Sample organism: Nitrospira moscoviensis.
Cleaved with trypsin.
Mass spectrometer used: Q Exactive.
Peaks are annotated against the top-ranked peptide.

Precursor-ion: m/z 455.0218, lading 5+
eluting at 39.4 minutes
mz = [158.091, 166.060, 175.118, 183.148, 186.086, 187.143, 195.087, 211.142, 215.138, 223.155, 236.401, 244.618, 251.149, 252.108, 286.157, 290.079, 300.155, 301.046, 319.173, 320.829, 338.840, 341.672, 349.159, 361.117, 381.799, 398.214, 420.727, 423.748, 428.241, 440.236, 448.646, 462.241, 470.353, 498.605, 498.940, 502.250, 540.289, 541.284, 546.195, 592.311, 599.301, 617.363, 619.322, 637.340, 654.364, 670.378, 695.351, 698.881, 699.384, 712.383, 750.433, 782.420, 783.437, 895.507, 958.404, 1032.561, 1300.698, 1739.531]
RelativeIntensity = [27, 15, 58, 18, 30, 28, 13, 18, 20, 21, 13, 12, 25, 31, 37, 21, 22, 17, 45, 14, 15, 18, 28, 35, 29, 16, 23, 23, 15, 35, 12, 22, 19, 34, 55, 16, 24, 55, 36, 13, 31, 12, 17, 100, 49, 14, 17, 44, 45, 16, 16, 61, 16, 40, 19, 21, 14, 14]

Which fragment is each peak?
| m/z | ion |
|---|---|
| 158.091 | a2 |
| 175.118 | y1 |
| 186.086 | b2 |
| 187.143 | internal IT-CO |
| 195.087 | internal GH |
| 215.138 | internal IT |
| 223.155 | internal HL-CO |
| 251.149 | internal HL |
| 252.108 | internal GGH |
| 290.079 | internal C(cam)E |
| 319.173 | y5-NH3²⁺ |
| 349.159 | internal PGGH |
| 361.117 | internal AC(cam)E |
| 428.241 | y10³⁺ |
| 440.236 | y3 |
| 462.241 | internal PGGHL |
| 498.605 | y13³⁺ |
| 498.940 | y13³⁺ 13C |
| 541.284 | y4 |
| 546.195 | b5 |
| 599.301 | internal PGGHLH |
| 637.340 | y5-NH3 |
| 654.364 | y5 |
| 670.378 | y11²⁺ |
| 698.881 | y12²⁺ |
| 699.384 | y12²⁺ 13C |
| 782.420 | y6 |
| 895.507 | y7 |
| 1032.561 | y8 |

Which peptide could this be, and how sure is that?
NAC(cam)EAMTPGGHLHIQITQHR
Assignment confidence: 0.99

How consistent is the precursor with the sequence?
Since the calculated m/z is 455.0232, the error works out to -3.1 ppm.

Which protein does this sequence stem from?
histidine kinase (NITMOv2_0569, A0A0K2G7U8), residues 514 to 533.

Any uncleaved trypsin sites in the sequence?
None were missed.